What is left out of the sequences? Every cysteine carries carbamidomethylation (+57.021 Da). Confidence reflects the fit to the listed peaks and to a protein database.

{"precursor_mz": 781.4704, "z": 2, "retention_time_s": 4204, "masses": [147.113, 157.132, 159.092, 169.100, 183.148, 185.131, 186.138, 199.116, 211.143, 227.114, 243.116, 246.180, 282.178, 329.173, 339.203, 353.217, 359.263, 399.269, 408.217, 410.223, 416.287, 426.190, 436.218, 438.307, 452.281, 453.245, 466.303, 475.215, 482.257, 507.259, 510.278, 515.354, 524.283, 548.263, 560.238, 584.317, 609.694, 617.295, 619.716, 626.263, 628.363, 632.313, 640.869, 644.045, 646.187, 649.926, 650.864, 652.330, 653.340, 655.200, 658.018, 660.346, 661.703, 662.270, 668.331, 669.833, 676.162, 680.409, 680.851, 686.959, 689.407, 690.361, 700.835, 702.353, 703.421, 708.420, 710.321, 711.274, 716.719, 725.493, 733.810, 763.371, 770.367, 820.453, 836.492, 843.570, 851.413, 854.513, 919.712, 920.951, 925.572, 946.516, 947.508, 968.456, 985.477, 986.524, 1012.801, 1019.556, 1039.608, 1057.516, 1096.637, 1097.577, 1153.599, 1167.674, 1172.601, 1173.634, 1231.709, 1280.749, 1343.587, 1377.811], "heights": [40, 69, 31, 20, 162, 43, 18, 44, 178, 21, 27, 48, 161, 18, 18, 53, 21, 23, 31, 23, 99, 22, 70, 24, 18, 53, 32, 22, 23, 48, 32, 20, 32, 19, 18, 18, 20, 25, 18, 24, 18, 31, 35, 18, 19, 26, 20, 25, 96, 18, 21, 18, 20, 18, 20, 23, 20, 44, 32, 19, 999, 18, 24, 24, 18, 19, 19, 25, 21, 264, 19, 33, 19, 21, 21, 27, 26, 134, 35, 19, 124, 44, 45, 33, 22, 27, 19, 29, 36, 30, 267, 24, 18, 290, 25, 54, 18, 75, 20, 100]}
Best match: AIPLAGNAEPLVGLVK - very high, 99%
Theoretical neutral mass: 1560.9239 Da
Bond coverage: 12 of 15
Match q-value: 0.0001
Protein match: AP2 domain transcription factor AP2X-9 (AP2X9, S8G4B4)
Residues: 238-253
Taxon: Toxoplasma gondii
Annotation:
* 147.11 = y1
* 157.13 = a2
* 183.15 = IP-CO internal
* 185.13 = b2
* 211.14 = IP internal
* 246.18 = y2
* 282.18 = b3
* 339.20 = PLAG internal
* 359.26 = y3
* 416.29 = y4
* 438.31 = a5
* 453.25 = PLAGN internal
* 466.30 = b5
* 515.35 = y5
* 524.28 = PLAGNA internal
* 680.41 = y14-H2O 2+
* 689.41 = y14 2+
* 725.49 = y7
* 925.57 = y9
* 1039.61 = y10
* 1096.64 = y11
* 1167.67 = y12
* 1280.75 = y13
* 1377.81 = y14

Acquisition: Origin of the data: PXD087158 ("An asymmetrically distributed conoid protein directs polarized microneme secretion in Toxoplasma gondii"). Sample: Toxoplasma gondii ME49. Proximity-labelling proteomics in Toxoplasma gondii to map protein neighbourhoods of the inner conoid. CF5-TurboID samples were compared with cytosolic TurboID controls, and N- and C-terminal ICAT TurboID fusions were compared with matching controls, with two to three biological replicates each. Biotinylated proteins enriched on streptavidin magnetic beads, separated by SDS-PAGE, in-gel reduced, alkylated and trypsin-digested; peptides analysed by LC-MS/MS on Orbitrap Astral and Orbitrap Eclipse. The sample: extract: streptavidin enrichment of biotinylated proteins, in-gel tryptic digest. Digestion of the proteins employed trypsin.